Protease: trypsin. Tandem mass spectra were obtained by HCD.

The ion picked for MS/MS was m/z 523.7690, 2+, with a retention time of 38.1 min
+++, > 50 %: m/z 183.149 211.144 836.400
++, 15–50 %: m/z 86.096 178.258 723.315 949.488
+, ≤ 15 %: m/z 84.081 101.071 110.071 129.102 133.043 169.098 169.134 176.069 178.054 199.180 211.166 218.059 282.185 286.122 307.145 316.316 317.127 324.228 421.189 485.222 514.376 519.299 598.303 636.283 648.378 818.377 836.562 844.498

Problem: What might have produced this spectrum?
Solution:
  PLLSNTNC[Carbamidomethyl]K (confidence 0.99)

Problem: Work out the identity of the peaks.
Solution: 307.145 (y2), 421.189 (y3), 636.283 (y5), 723.315 (y6), 836.400 (y7), 949.488 (y8), 211.144 (b2), 324.228 (b3), 129.102 (y1-H2O), 818.377 (y7-H2O), 183.149 (a2), 84.081 (Imm-K-NH3), 86.096 (Imm-L/I), 133.043 (Imm-C(cam))

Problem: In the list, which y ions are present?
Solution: y2, y3, y5, y6, y7 and y8.

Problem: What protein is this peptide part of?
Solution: Chymotrypsinogen A (P00766, Bos taurus), residues 161 to 169 (shared; other genes: 1).

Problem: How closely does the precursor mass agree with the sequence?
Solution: Error +0.8 ppm vs. calculated m/z 523.7686.

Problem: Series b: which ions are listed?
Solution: b2 and b3.